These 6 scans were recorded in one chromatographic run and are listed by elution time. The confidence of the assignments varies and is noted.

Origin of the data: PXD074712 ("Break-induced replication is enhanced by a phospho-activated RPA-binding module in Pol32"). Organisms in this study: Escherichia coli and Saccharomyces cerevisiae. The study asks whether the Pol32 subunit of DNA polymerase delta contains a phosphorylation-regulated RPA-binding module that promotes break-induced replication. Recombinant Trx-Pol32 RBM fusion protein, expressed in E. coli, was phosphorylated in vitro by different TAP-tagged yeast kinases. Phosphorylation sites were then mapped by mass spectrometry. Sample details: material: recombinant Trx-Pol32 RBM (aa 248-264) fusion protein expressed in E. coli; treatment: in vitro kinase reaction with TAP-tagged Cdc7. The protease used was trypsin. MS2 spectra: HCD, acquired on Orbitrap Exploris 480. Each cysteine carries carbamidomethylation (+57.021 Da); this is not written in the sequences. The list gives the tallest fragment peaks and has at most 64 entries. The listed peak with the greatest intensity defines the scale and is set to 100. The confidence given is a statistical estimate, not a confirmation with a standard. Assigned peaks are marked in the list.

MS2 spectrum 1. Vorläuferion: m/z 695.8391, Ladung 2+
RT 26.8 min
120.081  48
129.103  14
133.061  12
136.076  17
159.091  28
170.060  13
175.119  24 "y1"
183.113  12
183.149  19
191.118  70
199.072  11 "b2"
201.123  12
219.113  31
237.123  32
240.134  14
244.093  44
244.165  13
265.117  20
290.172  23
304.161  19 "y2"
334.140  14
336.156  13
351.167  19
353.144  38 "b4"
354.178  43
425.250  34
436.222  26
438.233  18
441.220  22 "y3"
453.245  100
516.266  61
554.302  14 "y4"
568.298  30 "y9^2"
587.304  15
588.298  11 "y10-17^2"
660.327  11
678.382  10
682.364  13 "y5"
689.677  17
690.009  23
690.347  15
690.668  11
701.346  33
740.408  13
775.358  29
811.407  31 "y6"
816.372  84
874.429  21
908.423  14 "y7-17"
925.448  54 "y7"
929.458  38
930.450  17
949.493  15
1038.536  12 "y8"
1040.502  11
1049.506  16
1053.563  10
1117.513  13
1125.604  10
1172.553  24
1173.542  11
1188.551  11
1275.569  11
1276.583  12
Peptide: TN(-17.03)GPLNEQLHER
Confidence: 65%
Other possibilities: anything else, 35%

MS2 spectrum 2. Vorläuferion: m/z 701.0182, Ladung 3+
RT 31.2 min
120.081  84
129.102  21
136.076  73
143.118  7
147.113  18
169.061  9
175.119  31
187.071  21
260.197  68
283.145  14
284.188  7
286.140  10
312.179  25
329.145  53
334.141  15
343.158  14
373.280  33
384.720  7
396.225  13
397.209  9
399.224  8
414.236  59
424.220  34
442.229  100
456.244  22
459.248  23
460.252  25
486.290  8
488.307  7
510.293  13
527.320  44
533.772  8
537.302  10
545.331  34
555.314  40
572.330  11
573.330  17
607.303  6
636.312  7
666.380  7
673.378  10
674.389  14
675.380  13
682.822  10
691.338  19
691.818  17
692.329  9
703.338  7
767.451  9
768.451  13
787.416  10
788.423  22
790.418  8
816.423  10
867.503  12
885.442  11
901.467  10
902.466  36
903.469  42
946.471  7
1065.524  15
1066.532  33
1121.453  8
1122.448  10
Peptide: unidentified

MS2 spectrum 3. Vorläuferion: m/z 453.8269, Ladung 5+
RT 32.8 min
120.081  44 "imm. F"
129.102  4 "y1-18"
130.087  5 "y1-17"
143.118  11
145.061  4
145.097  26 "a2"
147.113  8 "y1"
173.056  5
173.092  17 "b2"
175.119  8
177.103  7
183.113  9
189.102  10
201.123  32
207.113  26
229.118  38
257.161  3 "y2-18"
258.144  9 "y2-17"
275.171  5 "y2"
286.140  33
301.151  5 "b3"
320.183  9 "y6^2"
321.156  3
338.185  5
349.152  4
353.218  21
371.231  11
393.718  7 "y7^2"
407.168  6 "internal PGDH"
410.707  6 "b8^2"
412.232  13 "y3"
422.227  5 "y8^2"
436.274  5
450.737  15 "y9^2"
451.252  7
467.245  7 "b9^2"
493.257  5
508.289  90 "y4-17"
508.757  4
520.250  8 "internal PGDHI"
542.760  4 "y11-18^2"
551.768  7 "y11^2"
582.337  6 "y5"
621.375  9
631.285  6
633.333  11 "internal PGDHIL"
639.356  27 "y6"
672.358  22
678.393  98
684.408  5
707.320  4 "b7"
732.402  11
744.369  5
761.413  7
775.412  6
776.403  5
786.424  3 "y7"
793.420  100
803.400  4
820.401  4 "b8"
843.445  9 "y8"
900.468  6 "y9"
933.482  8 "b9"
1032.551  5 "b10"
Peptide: TAQPGDHILVMSN(+0.98)GGFGGIHQK
Confidence: 90%
Other possibilities: none found
Monoisotopic mass: 2264.1008 Da
Matched intensity: 43%
Taxon: Escherichia coli
Residues the ladder does not order: T1-A2, P4-H7, S12-N13, G18-I19

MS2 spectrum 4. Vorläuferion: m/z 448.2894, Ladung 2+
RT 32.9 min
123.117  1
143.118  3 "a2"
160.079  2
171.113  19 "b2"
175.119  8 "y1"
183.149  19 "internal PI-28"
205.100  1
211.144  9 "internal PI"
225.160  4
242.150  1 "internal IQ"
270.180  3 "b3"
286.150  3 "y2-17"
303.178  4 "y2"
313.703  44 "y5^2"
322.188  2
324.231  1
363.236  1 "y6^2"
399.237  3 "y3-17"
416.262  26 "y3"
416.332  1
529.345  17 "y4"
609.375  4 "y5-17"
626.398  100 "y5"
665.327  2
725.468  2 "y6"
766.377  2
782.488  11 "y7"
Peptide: LGVPIIQR
Confidence: 99%
Other possibilities: none found
Monoisotopic mass: 894.5651 Da
Matched intensity: 94%
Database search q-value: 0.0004
Taxon: Escherichia coli
Specificity: one end was not made by the enzyme
Residues the ladder does not order: none

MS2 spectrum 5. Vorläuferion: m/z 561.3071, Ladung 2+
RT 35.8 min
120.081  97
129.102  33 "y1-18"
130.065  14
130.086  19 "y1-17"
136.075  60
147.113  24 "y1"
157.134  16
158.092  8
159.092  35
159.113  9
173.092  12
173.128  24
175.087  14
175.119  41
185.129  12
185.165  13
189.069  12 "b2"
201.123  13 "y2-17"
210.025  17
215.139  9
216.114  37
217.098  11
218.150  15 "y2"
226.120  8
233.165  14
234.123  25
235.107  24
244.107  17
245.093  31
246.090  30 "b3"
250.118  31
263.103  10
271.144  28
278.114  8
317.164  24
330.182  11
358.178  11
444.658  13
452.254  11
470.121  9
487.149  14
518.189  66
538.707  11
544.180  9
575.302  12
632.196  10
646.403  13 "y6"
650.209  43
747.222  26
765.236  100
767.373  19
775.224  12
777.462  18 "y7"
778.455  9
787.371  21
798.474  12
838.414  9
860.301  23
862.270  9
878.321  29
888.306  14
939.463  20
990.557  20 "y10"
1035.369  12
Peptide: MGGVMTTLIAK
Confidence: 90%
Other possibilities: none found
Monoisotopic mass: 1120.5984 Da
Matched intensity: 14%
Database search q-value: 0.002
Taxon: Escherichia coli
Specificity: one end was not made by the enzyme
Residues the ladder does not order: T6-I9

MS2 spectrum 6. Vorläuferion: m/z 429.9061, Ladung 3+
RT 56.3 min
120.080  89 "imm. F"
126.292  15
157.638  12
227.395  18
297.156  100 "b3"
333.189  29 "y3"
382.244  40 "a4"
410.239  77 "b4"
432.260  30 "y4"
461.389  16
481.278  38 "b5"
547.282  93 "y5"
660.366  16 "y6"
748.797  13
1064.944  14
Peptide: (+26.02)-VGNLAFLDVTGR
Confidence: 90%
Other possibilities: none found
Monoisotopic mass: 1286.6983 Da
Matched intensity: 85%
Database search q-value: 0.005
Taxon: Escherichia coli
Residues the ladder does not order: V1-N3, T10-R12